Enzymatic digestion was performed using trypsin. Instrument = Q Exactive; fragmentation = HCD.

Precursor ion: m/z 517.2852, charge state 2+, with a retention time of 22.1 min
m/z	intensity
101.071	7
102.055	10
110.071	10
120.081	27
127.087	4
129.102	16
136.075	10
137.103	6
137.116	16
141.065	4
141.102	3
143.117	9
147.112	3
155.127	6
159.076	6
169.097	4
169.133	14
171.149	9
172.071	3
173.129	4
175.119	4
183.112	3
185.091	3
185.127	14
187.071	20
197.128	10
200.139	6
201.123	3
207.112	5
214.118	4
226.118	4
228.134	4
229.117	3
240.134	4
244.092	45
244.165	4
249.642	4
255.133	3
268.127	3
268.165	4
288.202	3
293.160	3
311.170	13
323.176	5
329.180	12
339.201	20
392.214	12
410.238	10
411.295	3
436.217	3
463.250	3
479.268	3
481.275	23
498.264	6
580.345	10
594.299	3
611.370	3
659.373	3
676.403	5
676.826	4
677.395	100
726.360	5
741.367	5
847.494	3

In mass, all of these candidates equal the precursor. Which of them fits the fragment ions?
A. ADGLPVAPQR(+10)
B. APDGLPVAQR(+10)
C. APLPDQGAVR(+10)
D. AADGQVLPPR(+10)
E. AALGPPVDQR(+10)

A. The b and y ion matches total 9 for A, 3 for B, 2 for C, 1 for D and 2 for E.

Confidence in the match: 99%
Fragment ions: 101.071 imm. Q, 141.102 internal-AP-CO, 159.076 a2, 169.097 internal-AP, 169.133 internal-PV-CO, 185.127 y1, 187.071 b2, 197.128 internal-PV, 226.118 internal-PQ, 244.092 b3, 268.165 internal-GLP, 339.201 y6^2, 410.238 y3, 436.217 b5-H2O, 481.275 y4, 580.345 y5, 677.395 y6, 847.494 y8